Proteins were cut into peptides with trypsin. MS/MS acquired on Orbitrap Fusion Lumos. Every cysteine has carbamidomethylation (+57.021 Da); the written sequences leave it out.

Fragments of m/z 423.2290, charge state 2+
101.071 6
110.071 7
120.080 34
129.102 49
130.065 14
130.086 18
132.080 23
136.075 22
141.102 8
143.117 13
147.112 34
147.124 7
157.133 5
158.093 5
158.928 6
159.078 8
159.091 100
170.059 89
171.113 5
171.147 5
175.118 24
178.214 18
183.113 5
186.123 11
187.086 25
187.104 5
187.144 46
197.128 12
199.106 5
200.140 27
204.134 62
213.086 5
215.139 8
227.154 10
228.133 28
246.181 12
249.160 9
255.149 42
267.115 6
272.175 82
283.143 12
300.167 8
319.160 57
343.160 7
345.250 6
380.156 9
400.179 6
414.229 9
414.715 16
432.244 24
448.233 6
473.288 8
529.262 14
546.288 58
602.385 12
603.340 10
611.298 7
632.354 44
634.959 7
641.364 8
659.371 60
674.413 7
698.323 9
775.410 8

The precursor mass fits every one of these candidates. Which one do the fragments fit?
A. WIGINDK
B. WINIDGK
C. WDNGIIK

B.

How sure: 99%
Ions assigned: y1-H2O (129.102), y1-NH3 (130.086), y1 (147.112), W immonium (159.091), y2-H2O (186.123), internal IN-CO (200.140), y2 (204.134), internal IN (228.133), a2 (272.175), b2 (300.167), y3 (319.160), internal NID (343.160), internal NIDG (400.179), precursor-NH3++ (414.715), y4 (432.244), y5-NH3 (529.262), y5 (546.288), y6-H2O (641.364), y6 (659.371)